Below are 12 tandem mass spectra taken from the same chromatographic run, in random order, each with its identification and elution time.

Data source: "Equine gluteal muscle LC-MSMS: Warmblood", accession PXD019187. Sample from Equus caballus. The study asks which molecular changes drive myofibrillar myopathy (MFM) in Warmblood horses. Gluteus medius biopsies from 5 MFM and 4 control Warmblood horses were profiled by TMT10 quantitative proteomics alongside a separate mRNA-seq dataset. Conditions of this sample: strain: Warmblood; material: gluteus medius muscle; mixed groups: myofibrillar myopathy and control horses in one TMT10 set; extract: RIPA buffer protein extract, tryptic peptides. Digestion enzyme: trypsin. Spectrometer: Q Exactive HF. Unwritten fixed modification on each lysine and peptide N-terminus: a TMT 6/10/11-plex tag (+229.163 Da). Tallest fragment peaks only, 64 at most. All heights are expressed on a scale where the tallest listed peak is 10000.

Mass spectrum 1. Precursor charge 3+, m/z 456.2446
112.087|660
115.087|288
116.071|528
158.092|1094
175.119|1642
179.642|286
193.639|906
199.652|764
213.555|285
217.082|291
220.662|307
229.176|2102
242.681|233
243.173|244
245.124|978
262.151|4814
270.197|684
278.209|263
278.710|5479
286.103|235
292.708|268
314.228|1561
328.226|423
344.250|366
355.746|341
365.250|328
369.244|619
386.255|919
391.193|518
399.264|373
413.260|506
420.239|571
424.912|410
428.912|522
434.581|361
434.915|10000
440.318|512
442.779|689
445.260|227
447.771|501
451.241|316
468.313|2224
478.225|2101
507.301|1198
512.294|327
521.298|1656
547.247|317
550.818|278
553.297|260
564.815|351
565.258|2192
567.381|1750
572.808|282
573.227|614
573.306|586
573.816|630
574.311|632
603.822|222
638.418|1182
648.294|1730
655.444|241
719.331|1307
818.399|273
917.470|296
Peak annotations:
y1 +R: 175.119
y2 +S: 262.151
y3 +E: 391.193
y4 +S: 478.225
y5 +S: 565.258
b1++ +R: 193.639
b2++ +V: 243.173
b3++ +V: 292.708
b4 +A: 655.444
b4++: 328.226
b6++ +M(ox)S: 445.260
b8++ +SE: 553.297
y1-NH3: 158.092
y2-NH3: 245.124
y5-H2O: 547.247
y6-CH4SO: 648.294
y7-CH4SO: 719.331
y8-CH4SO: 818.399
y9-CH4SO: 917.470
b2-NH3: 468.313
b3-NH3: 567.381
b4-NH3: 638.418
prec-CH4SO+++: 434.915
Imm-R-NH3: 112.087
Call: RVVAM(ox)SSESR
How sure: very high
Elution time: 19.4 minutes

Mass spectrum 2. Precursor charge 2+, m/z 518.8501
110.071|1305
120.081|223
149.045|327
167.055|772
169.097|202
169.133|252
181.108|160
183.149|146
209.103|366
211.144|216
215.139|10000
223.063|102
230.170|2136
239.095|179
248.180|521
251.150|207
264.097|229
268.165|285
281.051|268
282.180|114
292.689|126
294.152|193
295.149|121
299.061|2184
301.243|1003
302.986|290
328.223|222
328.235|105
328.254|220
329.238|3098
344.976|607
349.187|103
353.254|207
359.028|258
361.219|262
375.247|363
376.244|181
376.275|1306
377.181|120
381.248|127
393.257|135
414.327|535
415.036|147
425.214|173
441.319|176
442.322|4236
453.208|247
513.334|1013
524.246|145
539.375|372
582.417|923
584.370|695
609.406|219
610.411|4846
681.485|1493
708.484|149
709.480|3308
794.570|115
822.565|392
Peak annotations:
y2 +PV: 215.139
y3 +L: 328.223
b1 +V: 329.238
b2 +L: 442.322
b3 +P: 539.375
b4 +A: 610.411
b5 +V: 709.480
b6 +L: 822.565
a1: 301.243
a2: 414.327
a4: 582.417
a5: 681.485
a6: 794.570
int PA: 169.097
int LP-CO: 183.149
int LP: 211.144
int PAV: 268.165
int LPA: 282.180
int LPAV: 381.248
cleaved tag: 230.170
Call: VLPAVLPV
How sure: very high
Elution time: 91.2 minutes

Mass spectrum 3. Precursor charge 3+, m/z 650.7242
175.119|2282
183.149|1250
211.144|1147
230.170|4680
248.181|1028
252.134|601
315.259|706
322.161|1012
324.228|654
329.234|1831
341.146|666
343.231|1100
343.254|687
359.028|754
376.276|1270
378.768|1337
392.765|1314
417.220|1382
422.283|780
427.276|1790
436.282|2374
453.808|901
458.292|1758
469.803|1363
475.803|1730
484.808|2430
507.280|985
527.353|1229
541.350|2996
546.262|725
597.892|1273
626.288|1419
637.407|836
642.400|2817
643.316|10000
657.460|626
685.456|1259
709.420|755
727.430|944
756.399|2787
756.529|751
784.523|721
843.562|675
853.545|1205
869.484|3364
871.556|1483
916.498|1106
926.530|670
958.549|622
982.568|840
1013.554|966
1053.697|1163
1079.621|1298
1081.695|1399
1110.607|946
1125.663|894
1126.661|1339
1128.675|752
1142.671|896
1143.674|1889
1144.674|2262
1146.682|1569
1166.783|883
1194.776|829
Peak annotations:
y1 +R: 175.119
y3 +NQ: 417.220
y4 +E: 546.262
y5 +P: 643.316
y5++: 322.161
y6 +I: 756.399
y7 +L: 869.484
y8 +I: 982.568
y9 +P: 1079.621
b4: 685.456
b4++: 343.231
b5 +V: 784.523
b5++: 392.765
b6 +S: 871.556
b6++: 436.282
b7++ +P: 484.808
b8 +I: 1081.695
b8++: 541.350
b9 +L: 1194.776
b9++: 597.892
y5-NH3: 626.288
b6-H2O: 853.545
b6-H2O++: 427.276
b7-H2O++: 475.803
a4: 657.460
a5: 756.529
a6: 843.562
a8: 1053.697
a9: 1166.783
int PI-CO: 183.149
int PI: 211.144
int PIL: 324.228
int PEN: 341.146
cleaved tag: 230.170
Call: RSIVVSPILIPENQR
How sure: very high
Elution time: 62.1 minutes

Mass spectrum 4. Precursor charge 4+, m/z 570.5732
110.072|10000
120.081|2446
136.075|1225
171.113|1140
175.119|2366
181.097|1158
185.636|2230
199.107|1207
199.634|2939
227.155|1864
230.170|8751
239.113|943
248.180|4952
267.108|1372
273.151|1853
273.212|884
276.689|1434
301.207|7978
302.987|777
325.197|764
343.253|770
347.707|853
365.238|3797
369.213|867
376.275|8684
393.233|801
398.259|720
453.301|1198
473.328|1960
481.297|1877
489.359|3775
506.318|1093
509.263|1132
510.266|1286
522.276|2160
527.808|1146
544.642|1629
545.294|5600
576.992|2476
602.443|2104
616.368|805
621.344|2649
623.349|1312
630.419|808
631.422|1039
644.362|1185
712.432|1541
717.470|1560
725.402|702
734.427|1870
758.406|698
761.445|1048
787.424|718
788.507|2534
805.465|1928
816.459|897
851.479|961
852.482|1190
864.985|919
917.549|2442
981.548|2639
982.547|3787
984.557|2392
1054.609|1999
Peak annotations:
y1 +K: 376.275
y2 +L: 489.359
y3 +L: 602.443
y4 +D: 717.470
y5 +A: 788.507
y6 +E: 917.549
y7 +H: 1054.609
y7++: 527.808
y12++: 761.445
b1 +A: 301.207
b2 +P: 398.259
b3 +M(ox): 545.294
b4 +V: 644.362
b5 +N: 758.406
b3-CH4SO: 481.297
a1: 273.212
a4: 616.368
int PTLG: 369.213
Imm-H: 110.072
cleaved tag: 230.170
Call: APM(ox)VNPTLGVHEADLLK
How sure: very high
Elution time: 65.9 minutes

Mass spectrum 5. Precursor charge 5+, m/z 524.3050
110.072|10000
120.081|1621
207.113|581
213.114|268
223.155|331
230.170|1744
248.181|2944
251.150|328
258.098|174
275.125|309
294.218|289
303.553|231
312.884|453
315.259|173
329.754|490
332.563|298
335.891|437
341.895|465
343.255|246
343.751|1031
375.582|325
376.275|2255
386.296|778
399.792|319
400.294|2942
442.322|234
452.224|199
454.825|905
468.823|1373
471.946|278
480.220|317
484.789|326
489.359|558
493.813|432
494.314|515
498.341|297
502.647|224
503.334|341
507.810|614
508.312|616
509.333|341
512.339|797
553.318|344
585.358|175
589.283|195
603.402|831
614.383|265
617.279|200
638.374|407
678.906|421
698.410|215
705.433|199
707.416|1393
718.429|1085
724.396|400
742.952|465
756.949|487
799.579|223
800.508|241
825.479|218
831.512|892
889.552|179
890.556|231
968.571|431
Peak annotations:
y1 +K: 376.275
y2 +L: 489.359
y3 +N: 603.402
y4 +D: 718.429
y5 +L: 831.512
y6 +H: 968.571
y6++: 484.789
y7++ +H: 553.318
y11++: 724.396
b1++ +K: 294.218
b2++ +V: 343.751
b3 +L: 799.579
b3++: 400.294
b4++ +H: 468.823
b4+++: 312.884
b5++ +S: 512.339
b5+++: 341.895
b7++ +FG: 614.383
b8++ +E: 678.906
b9++ +G: 707.416
b9+++: 471.946
b10++ +V: 756.949
b11++ +H: 825.479
b5-H2O++: 503.334
b9-H2O++: 698.410
int LH-CO: 223.155
int LH: 251.150
int HH: 275.125
int HLDN: 480.220
Imm-H: 110.072
Imm-F: 120.081
cleaved tag: 230.170
Call: KVLHSFGEGVHHLDNLK
How sure: very high
Elution time: 52.1 minutes

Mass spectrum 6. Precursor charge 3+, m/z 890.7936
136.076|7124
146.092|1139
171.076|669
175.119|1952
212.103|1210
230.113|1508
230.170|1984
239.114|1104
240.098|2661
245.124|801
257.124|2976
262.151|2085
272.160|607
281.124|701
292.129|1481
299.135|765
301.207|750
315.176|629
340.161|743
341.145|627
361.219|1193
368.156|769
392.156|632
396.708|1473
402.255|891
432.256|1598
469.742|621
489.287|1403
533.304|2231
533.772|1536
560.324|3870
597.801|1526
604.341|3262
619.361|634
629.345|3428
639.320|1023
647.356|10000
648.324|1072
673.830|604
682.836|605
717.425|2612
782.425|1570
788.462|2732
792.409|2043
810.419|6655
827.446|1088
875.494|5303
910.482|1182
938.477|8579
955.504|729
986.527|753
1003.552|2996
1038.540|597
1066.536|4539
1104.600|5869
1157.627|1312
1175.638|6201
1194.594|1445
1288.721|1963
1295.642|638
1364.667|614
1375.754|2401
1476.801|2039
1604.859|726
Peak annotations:
y1 +R: 175.119
y2 +S: 262.151
y3 +V: 361.219
y4 +A: 432.256
y5 +T: 533.304
y6 +A: 604.341
y7 +L: 717.425
y8 +A: 788.462
y9 +S: 875.494
y10 +Q: 1003.552
y11 +T: 1104.600
y12 +A: 1175.638
y13 +L: 1288.721
y14 +S: 1375.754
y15 +T: 1476.801
y16 +Q: 1604.859
b1 +A: 301.207
b2 +T: 402.255
b3 +S: 489.287
b4 +A: 560.324
b5 +S: 647.356
b6 +Y: 810.419
b7 +Q: 938.477
b8 +Q: 1066.536
b9 +Q: 1194.594
b10 +T: 1295.642
y2-NH3: 245.124
y10-NH3: 986.527
y12-H2O: 1157.627
b5-H2O: 629.345
b6-H2O: 792.409
b11-H2O: 1364.667
a5: 619.361
a6: 782.425
a7: 910.482
a8: 1038.540
int QT-H2O: 212.103
int QT: 230.113
int QQ: 257.124
int SLA: 272.160
int YQ: 292.129
Imm-Y: 136.076
cleaved tag: 230.170
Call: ATSASYQQQTSLATQSALATAVSR
How sure: very high
Elution time: 67.9 minutes

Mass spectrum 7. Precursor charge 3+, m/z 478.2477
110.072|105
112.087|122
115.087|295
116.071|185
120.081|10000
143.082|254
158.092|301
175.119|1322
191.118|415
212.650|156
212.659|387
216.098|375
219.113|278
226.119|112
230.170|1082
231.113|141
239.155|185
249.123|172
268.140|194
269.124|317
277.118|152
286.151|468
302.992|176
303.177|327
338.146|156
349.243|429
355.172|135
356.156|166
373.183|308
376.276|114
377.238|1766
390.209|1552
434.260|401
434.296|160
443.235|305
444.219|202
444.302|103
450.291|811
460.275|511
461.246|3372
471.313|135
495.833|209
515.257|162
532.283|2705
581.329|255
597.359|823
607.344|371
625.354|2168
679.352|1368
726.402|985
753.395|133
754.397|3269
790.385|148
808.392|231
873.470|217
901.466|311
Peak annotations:
y1 +R: 175.119
y2 +Q: 303.177
y3 +S: 390.209
y4 +A: 461.246
y5 +A: 532.283
y6 +F: 679.352
y7 +E: 808.392
b1 +F: 377.238
b3 +TF: 625.354
b4 +E: 754.397
b5 +F: 901.466
y1-NH3: 158.092
y2-NH3: 286.151
y3-NH3: 373.183
y4-H2O: 443.235
y4-NH3: 444.219
y5-NH3: 515.257
y7-H2O: 790.385
b2-H2O: 460.275
b3-H2O: 607.344
a1: 349.243
a2: 450.291
a3: 597.359
a4: 726.402
a5: 873.470
int AA-CO: 115.087
int AA: 143.082
int FA-CO: 191.118
int SQ: 216.098
int FA: 219.113
int TF-H2O: 231.113
int TF: 249.123
int FE: 277.118
Imm-R-NH3: 112.087
Imm-F: 120.081
cleaved tag: 230.170
Call: FTFEFAASQR
How sure: very high
Elution time: 73.7 minutes

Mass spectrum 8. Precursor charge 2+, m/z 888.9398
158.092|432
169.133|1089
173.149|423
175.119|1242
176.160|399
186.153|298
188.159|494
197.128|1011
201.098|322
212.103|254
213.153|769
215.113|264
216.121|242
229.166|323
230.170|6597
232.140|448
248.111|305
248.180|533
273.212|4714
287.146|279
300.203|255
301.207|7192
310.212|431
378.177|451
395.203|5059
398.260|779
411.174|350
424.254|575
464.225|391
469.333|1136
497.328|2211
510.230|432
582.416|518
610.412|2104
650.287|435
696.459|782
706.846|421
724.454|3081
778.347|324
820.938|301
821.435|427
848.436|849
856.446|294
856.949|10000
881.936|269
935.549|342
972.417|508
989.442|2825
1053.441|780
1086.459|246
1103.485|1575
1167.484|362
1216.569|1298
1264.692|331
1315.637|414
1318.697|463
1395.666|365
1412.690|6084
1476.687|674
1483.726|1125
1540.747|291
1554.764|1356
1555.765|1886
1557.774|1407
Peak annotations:
y1 +R: 175.119
y2 +G: 232.140
y3 +Y: 395.203
y4 +D: 510.230
y9: 1053.441
y10 +N: 1167.484
y13 +PVL: 1476.687
b1 +A: 301.207
b2 +P: 398.260
b3 +V: 497.328
b4 +L: 610.412
b5 +N: 724.454
b7 +PN: 935.549
y1-NH3: 158.092
y2-NH3: 215.113
y3-NH3: 378.177
y6-CH4SO: 650.287
y7-CH4SO: 778.347
y9-CH4SO: 989.442
y10-CH4SO: 1103.485
y11-CH4SO: 1216.569
y12-CH4SO: 1315.637
y13-CH4SO: 1412.690
b11-CH4SO: 1318.697
a1: 273.212
a3: 469.333
a4: 582.416
a5: 696.459
prec-CH4SO++: 856.949
int PVL: 310.212
int PVLN: 424.254
cleaved tag: 230.170
Call: APVLNPNQGM(ox)DYGR
How sure: very high
Elution time: 50.0 minutes

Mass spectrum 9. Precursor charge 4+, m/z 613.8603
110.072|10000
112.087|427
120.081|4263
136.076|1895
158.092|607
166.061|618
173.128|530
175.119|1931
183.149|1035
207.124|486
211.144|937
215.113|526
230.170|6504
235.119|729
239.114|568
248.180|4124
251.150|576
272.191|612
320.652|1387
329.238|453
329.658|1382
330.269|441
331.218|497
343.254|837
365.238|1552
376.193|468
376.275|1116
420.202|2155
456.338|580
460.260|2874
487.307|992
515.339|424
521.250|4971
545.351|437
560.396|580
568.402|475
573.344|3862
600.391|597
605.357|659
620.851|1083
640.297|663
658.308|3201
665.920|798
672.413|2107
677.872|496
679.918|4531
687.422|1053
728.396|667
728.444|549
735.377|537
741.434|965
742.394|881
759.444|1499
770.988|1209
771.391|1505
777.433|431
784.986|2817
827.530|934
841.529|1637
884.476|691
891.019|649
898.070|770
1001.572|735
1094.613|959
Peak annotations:
y1 +R: 175.119
y4 +GMG: 420.202
y5 +T: 521.250
y6 +H: 658.308
y6++: 329.658
y7 +L: 771.391
y8 +L: 884.476
y10 +PL: 1094.613
y14++: 891.019
b1 +T: 331.218
b2 +E: 460.260
b3 +I: 573.344
b4 +V: 672.413
b5 +S: 759.444
b7 +LE: 1001.572
b8++ +K: 679.918
b9++ +P: 728.444
b10++ +L: 784.986
b11++ +L: 841.529
b12++ +L: 898.070
y1-NH3: 158.092
y2-NH3: 215.113
y6-H2O: 640.297
y6-H2O++: 320.652
b5-H2O: 741.434
a3: 545.351
int PL-CO: 183.149
int PL: 211.144
int HT: 239.114
int LH: 251.150
int EK: 487.307
int KPL: 568.402
int LEK: 600.391
int SLEK: 687.422
Imm-H: 110.072
Imm-R-NH3: 112.087
cleaved tag: 230.170
Call: TEIVSLEKPLLLHTGMGR
How sure: very high
Elution time: 70.9 minutes

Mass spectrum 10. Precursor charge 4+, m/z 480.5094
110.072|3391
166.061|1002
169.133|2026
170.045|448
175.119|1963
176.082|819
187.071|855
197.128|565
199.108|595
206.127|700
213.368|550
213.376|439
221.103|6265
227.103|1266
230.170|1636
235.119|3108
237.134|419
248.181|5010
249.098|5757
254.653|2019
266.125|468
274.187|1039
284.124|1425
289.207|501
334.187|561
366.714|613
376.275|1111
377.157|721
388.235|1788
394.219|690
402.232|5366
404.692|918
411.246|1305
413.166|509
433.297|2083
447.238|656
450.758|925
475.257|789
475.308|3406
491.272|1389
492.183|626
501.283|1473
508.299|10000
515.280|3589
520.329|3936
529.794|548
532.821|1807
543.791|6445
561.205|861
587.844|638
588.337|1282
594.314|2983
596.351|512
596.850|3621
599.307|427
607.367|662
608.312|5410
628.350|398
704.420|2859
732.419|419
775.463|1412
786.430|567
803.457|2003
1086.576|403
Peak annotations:
y1 +R: 175.119
y2 +V: 274.187
y3 +H: 411.246
y3++: 206.127
y4 +P: 508.299
y4++: 254.653
y5 +V: 607.367
y6 +P: 704.420
y11++: 594.314
b5: 732.419
b5++: 366.714
b6 +A: 803.457
b6++: 402.232
b7++ +P: 450.758
b8++ +E: 515.280
b9 +G: 1086.576
b9++: 543.791
b10++ +E: 608.312
y3-NH3: 394.219
y4-NH3: 491.272
b6-NH3: 786.430
b10-H2O++: 599.307
a6: 775.463
int PV-CO: 169.133
int EG: 187.071
int PV: 197.128
int PE-CO: 199.108
int PE: 227.103
int PH: 235.119
int HV: 237.134
int PEG: 284.124
int VPH: 334.187
int PEGE: 413.166
Imm-H: 110.072
cleaved tag: 230.170
Call: RATSSAPEGEPVPHVR
How sure: very high
Elution time: 28.4 minutes

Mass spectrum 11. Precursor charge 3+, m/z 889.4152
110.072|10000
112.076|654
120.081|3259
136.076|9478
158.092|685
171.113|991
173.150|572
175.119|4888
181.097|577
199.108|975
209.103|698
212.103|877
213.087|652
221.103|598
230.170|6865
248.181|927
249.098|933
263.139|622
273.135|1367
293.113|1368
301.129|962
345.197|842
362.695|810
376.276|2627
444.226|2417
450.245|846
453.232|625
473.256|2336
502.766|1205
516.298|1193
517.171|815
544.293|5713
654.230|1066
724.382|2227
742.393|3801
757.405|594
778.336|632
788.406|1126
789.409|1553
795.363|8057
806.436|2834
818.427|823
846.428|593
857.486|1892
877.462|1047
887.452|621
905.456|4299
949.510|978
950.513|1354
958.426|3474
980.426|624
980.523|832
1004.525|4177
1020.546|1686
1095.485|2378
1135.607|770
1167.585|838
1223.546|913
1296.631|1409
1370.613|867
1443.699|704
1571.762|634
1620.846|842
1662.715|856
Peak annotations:
y1 +R: 175.119
y7: 795.363
y8 +Y: 958.426
y9 +H: 1095.485
y10 +Q: 1223.546
y11 +F: 1370.613
y13 +YE: 1662.715
b1 +D: 345.197
b3 +AG: 473.256
b4 +A: 544.293
b6 +PT: 742.393
b7 +Y: 905.456
b8 +V: 1004.525
b9 +Y: 1167.585
b10 +E: 1296.631
b11 +F: 1443.699
b12 +Q: 1571.762
y1-NH3: 158.092
y7-NH3: 778.336
b6-H2O: 724.382
b7-H2O: 887.452
a4: 516.298
a7: 877.462
int PT-CO: 171.113
int PT-H2O: 181.097
int PT: 199.108
int YV: 263.139
int HY-CO: 273.135
int YE: 293.113
int HY: 301.129
Imm-H: 110.072
Imm-F: 120.081
Imm-Y: 136.076
cleaved tag: 230.170
Call: DAGAPTYVYEFQHYPSFSSDR
How sure: very high
Elution time: 72.1 minutes

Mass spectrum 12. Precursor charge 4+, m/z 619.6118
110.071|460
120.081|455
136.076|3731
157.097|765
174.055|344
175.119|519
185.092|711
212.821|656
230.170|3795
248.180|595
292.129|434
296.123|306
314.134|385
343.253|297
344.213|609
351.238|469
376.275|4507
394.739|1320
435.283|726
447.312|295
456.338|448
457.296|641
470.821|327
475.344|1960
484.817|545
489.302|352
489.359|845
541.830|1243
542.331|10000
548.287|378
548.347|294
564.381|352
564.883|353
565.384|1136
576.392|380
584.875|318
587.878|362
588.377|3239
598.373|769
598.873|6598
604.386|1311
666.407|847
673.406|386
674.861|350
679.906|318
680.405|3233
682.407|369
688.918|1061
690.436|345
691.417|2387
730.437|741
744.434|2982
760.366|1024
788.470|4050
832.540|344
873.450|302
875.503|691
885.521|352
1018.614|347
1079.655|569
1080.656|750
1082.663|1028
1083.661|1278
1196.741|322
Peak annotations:
y1 +K: 376.275
y2 +V: 475.344
y3 +E: 604.386
y4 +S: 691.417
y5 +P: 788.470
y5++: 394.739
y6 +S: 875.503
b1 +N: 344.213
b2++ +K: 351.238
b4++ +PA: 435.283
b5++ +V: 484.817
b6 +D: 1083.661
b6++: 542.331
b7 +L: 1196.741
b7++: 598.873
b8++ +Y: 680.405
b9++ +Q: 744.434
y4-H2O: 673.406
int SP-CO: 157.097
int SP: 185.092
int YQ: 292.129
int PSE-H2O: 296.123
int PSE: 314.134
Imm-Y: 136.076
cleaved tag: 230.170
Call: NKPAVDLYQLSPSEVK
How sure: very high
Elution time: 65.4 minutes